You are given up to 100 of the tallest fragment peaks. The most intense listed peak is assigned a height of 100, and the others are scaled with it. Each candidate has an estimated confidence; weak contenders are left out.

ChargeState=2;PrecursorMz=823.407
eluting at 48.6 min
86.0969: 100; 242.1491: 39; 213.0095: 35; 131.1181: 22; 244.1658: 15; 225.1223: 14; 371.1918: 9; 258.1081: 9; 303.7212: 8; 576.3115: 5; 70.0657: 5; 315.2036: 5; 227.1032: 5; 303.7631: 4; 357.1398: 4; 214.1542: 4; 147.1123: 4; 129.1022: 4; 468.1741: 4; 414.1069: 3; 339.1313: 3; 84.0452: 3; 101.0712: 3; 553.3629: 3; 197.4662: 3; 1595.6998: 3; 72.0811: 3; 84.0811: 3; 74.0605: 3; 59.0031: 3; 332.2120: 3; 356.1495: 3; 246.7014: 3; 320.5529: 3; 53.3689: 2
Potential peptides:
#1 IQESGTPEEVFNAPK (0.90)
Elemental formula: C72H112N18O26
Monoisotopic mass: 1644.7995 Da
Backbone bonds with an ion: 6 of 14
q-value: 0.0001
Protein: ATPase component (GlnQ) (glnQ, A0A3F3HA98)
Protein positions: 221-235
Species: Fructobacillus tropaeoli
Order not shown by the fragments: I1-Q2, S4-V10, F11-N12
Explained peaks:
  86.0969 immonium L/I
  242.1491 b2+
  244.1658 y2+
  225.1223 b2-NH3+
  371.1918 b3+
  258.1081 internal QE
  576.3115 y5+
  70.0657 immonium P
  315.2036 y3+
  227.1032 internal PE
  214.1542 a2+
  147.1123 y1+
  129.1022 y1-H2O+
  84.0452 immonium E-H2O
  101.0712 immonium Q
  72.0811 immonium V
  84.0811 immonium K-NH3
  74.0605 immonium T

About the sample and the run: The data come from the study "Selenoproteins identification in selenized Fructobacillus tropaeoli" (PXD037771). Biological source: Fructobacillus tropaeoli. Recorded for this sample: strain: CRL 2034; material: cell-free extract; medium: MRSf; time: 24 h growth; extract: size-exclusion chromatography selenium peak fraction, trypsin digest. The enzyme used for digestion was trypsin. Instrument: Q Exactive HF, HCD.